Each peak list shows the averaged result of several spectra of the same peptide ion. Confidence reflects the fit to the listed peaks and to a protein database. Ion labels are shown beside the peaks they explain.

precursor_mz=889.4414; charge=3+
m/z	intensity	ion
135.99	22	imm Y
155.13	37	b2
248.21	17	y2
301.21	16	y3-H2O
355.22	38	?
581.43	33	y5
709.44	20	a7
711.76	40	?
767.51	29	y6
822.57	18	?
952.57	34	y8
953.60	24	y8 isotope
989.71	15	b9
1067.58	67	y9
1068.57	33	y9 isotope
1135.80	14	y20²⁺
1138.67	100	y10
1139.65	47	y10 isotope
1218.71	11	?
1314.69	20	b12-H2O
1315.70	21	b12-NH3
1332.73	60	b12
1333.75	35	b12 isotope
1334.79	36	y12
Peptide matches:
1) GPLENLLDHLDDPVAN(deam)NAWVYATK, probability 60%
2) GPLENLLDHLDDPVANN(deam)AWVYATK, probability 30%

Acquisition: The specimen is from Zea mays. Fragmentation technique: HCD. The fragment scans are low resolution (about ±0.5 m/z).